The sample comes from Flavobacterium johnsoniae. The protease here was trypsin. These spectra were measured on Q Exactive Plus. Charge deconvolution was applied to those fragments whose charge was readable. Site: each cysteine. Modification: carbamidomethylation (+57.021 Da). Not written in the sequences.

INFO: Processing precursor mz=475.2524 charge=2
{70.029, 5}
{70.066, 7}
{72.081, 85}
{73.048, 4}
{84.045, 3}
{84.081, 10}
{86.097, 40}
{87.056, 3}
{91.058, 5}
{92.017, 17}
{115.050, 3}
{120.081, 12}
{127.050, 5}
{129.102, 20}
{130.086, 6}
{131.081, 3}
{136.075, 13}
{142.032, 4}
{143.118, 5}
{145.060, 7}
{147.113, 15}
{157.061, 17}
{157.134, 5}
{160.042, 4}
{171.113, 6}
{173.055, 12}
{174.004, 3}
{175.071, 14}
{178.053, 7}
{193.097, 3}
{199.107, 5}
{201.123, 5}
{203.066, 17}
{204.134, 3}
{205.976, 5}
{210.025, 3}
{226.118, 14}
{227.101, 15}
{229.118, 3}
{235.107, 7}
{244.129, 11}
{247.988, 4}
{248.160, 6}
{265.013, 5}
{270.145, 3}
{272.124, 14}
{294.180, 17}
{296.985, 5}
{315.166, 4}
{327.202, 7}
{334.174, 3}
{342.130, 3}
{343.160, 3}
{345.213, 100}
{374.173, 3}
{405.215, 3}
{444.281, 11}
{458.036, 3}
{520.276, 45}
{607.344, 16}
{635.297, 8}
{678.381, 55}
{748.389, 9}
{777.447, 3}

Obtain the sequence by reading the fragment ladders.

The uncharged mass of the precursor at m/z 475.2524 (2+) is 948.490 Da.

y series, read from the C-terminus, starting from water plus a proton (19.018):
y1 147.113: +128.095 = K
y2 248.160: +101.047 = T
y3 345.213: +97.053 = P
y4 444.281: +99.068 = V
y5 607.344: +163.063 = Y
y6 678.381: +71.037 = A
y7 777.447: +99.066 = V
Last y ion to MH+: 172.05 = a gap (could be D + G, in either order)

b-ion series, N-terminus onward, starting at 1.007 (a proton):
b2 173.055: +172.048 = a gap (could be D + G, in either order)
b3 272.124: +99.069 = V
b4 343.160: +71.036 = A

Putting the steps together: <172.048>VAYVPTK. This is not a full sequence.

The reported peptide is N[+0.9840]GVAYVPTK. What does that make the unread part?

172.048 Da is N[+0.9840]G, whose residues add up to 172.048.
Total: 948.492 Da calculated, 948.490 Da from the precursor.

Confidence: confident, 98%
Ions assigned:
345.213  y3
72.081  immonium V
678.381  y6
129.102  y1-18
607.344  y5
147.113  y1
272.124  b3
136.075  immonium Y
173.055  b2
244.129  a3
444.281  y4
84.081  immonium K-17
235.107  internal-AY
145.060  a2
70.066  immonium P
327.202  y3-18
171.113  internal-VA
248.160  y2
130.086  y1-17
143.118  internal-VA-28
199.107  internal-PT
315.166  a4
777.447  y7
334.174  internal-VAY
343.160  b4